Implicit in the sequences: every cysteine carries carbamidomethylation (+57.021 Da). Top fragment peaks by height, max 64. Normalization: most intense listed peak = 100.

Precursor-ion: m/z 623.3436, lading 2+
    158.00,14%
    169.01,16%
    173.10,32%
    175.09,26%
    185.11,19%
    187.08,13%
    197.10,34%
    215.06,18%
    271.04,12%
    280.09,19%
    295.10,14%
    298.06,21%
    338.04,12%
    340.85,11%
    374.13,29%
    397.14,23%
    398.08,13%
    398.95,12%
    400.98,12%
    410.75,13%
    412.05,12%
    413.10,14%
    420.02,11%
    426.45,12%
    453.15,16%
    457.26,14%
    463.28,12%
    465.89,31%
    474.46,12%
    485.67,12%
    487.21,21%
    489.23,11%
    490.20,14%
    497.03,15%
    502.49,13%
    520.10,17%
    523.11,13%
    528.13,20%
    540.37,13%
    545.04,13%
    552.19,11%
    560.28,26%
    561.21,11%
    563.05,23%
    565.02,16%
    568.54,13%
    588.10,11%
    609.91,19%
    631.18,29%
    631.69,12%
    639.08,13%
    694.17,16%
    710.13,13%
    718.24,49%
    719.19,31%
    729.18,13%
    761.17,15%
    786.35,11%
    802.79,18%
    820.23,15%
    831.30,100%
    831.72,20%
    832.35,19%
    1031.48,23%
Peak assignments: 175.09 = y(1), 374.13 = y(4), 489.23 = y(5), 560.28 = y(6), 631.18 = y(7), 718.24 = y(8), 831.30 = y(9), 465.89 = y(10)++, 1031.48 = y(11), 215.06 = b(2), 528.13 = b(5), 158.00 = y(1)-NH3, 197.10 = b(2)-H2O, 298.06 = b(3)-H2O, 397.14 = b(4)-H2O, 187.08 = a(2), 561.21 = y(6) 13C
ID: ITTVISAADAAGR
Estimated probability: 99%
Not ruled out: none close
Calculated mass: 1244.6725 Da
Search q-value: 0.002
From protein: Phycobilisome protein (Tery_0996, Q117F0)
Protein positions: 5-17
Taxon: Trichodesmium erythraeum
Measured neutral mass: 1244.673 Da
Termini: one end was not made by the enzyme
Order taken from the database: I1-T2, A10-G12

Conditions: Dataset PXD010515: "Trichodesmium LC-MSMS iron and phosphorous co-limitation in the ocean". The biological material was derived from Trichodesmium erythraeum IMS101. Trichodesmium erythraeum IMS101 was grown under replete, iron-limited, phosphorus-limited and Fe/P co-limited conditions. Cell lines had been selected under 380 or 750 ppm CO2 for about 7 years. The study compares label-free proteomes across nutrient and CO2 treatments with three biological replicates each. Sample conditions: strain: IMS101. Proteolysis was carried out with trypsin. Instrument = Orbitrap Fusion. Fragment masses are of low resolution, good to about 0.5 m/z.